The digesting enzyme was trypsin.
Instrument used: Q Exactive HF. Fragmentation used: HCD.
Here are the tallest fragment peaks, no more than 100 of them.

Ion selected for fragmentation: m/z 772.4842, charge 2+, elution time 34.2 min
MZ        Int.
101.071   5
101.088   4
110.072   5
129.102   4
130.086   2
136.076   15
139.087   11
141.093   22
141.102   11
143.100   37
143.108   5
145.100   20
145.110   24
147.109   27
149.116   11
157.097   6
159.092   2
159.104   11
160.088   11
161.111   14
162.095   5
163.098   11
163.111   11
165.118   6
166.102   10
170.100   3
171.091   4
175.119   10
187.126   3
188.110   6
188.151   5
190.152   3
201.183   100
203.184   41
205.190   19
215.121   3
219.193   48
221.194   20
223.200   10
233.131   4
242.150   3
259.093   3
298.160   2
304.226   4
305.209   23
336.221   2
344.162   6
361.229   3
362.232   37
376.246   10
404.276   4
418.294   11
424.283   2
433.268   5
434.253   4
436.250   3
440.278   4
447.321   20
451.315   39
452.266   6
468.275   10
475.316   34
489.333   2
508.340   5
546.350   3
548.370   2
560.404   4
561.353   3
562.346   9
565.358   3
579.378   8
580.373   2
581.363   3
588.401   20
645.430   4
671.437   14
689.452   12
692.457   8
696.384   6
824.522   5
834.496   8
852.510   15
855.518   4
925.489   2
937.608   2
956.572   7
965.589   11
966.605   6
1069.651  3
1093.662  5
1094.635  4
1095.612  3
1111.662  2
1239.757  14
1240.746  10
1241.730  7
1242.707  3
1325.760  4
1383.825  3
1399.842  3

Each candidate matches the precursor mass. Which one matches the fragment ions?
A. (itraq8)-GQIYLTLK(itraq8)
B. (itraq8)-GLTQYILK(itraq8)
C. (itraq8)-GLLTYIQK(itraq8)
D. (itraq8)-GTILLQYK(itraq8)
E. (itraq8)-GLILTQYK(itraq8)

C. b and y ions that find a matching peak: 3 for A, 5 for B, 13 for C, 5 for D and 7 for E.

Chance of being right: 99%
Matched peaks: 101.071 (Q immonium), 136.076 (Y immonium), 305.209 (whole tag), 362.232 (b1), 447.321 (a2), 451.315 (y1), 475.316 (b2), 560.404 (a3), 562.346 (y2-NH3), 579.378 (y2), 588.401 (b3), 671.437 (b4-H2O), 689.452 (b4), 692.457 (y3), 834.496 (b5-H2O), 852.510 (b5), 855.518 (y4), 956.572 (y5), 965.589 (b6), 1069.651 (y6), 1093.662 (b7)